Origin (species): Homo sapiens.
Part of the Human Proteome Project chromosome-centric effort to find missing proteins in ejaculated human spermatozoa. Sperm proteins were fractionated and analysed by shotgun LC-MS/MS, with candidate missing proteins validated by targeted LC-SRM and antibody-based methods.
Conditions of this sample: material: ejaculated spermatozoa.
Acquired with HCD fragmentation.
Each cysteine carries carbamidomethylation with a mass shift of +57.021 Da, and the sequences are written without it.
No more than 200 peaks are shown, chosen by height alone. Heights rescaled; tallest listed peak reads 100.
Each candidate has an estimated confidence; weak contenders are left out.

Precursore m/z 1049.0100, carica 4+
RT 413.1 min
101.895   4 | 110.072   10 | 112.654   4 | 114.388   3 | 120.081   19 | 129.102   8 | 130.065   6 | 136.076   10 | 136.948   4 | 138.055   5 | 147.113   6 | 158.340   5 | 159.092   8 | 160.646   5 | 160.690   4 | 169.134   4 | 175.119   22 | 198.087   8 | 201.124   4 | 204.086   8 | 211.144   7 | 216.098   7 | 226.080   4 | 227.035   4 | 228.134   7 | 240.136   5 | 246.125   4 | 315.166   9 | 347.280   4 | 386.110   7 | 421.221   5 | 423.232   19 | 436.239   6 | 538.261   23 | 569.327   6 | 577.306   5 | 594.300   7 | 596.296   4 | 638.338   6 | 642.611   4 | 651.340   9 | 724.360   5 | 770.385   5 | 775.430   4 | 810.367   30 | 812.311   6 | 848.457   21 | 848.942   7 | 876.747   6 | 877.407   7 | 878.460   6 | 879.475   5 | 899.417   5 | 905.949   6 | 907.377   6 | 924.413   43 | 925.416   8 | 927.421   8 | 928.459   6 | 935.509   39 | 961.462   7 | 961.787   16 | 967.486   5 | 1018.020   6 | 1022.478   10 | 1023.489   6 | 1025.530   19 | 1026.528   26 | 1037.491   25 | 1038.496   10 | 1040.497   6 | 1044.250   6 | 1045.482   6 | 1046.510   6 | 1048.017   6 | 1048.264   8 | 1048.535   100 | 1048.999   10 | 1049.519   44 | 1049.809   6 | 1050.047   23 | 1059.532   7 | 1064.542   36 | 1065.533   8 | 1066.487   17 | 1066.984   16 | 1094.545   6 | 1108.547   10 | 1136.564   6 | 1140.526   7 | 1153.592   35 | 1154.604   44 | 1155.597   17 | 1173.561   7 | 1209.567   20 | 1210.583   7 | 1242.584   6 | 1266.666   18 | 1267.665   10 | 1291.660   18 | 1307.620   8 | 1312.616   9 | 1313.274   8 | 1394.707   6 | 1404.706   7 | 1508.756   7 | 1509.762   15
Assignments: 175.119 = y(1) +R, 423.232 = y(3) +FT, 538.261 = y(4) +D, 651.340 = y(5) +L, 878.460 = y(7) +NL, 1025.530 = y(8) +F, 1153.592 = y(9) +Q, 577.306 = y(9)^2, 1266.666 = y(10) +I, 1394.707 = y(11) +Q, 1509.762 = y(12) +N[Deamidated], 905.949 = b(15)^2, 1136.564 = y(9)-17, 596.296 = b(10)-17^2, 1040.497 = b(17)-18^2, 120.081 = immonium F, 136.076 = immonium Y, 159.092 = immonium W, 1154.604 = y(9) isotope, 1155.597 = y(9) 2nd isotope, 1267.665 = y(10) isotope
Top candidate: YQSTTRVKPFICTMPMRLDDGWN[Deamidated]QIQFNLLDFTR, speculative; or YQSTTRVKPFICTMPMRLDDGWNQ[Deamidated]IQFNLLDFTR, speculative; or YQ[Deamidated]STTRVKPFICTMPMRLDDGWNQIQFNLLDFTR, speculative; or YQSTTRVKPFICTMPMRLDDGWNQIQFNLLDFTR with an M+1 precursor, speculative
Organism: Homo sapiens